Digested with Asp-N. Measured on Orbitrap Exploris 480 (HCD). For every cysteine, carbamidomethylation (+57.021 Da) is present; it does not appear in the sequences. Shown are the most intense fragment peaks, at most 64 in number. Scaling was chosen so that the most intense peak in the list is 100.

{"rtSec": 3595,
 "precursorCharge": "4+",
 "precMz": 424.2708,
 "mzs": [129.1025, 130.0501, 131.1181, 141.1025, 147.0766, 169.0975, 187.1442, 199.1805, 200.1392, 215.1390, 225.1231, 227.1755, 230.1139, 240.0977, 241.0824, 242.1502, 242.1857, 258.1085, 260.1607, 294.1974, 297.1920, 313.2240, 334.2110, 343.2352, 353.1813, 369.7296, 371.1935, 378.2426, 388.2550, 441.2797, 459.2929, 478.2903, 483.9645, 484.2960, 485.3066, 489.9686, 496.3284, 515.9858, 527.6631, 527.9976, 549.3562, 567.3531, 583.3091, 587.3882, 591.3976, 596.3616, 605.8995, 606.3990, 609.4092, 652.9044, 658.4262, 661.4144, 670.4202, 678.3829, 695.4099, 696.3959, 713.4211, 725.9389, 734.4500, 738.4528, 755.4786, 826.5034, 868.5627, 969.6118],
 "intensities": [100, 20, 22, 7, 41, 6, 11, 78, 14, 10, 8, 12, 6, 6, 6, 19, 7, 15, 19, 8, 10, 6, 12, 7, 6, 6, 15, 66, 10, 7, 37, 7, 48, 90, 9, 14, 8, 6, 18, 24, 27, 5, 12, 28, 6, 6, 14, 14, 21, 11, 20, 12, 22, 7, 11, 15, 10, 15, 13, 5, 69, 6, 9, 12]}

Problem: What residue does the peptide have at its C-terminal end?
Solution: Q = glutamine.

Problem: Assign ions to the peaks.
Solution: 147.08 y1+, 260.16 y2+, 388.26 y3+, 459.29 y4+, 587.39 y5+, 294.20 y5++, 658.43 y6+, 755.48 y7+, 378.24 y7++, 868.56 y8+, 969.61 y9+, 485.31 y9++, 549.36 y10++, 605.90 y11++, 670.42 y12++, 734.45 y13++, 489.97 y13+++, 527.66 y14+++, 227.18 b2+, 826.50 b7+, 130.05 y1-NH3+, 242.15 y2-H2O+, 441.28 y4-H2O+, 738.45 y7-NH3+, 369.73 y7-NH3++, 661.41 y12-H2O++, 725.94 y13-NH3++, 199.18 a2+, 141.10 int(PA-CO), 169.10 int(PA), 187.14 int(TL-CO), 200.14 int(AK), 215.14 int(TL), 230.11 int(QE-CO), 240.10 int(QE-H2O), 242.19 int(IK), 258.11 int(QE), 297.19 int(PAK), 313.22 int(AKI), 343.24 int(IKT), 353.18 int(IQE-H2O), 371.19 int(IQE), 496.33 int(PAKAK), 609.41 int(PAKAKI), 528.00 y14+++ iso1, 606.40 y11++ iso1

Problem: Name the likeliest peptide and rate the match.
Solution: LIQEIKTLPAKAKIQ
Reliability: 99%

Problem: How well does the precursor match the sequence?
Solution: That is an error of +2.3 ppm, since the calculated m/z is 424.2698.

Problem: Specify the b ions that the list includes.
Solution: b2 and b7.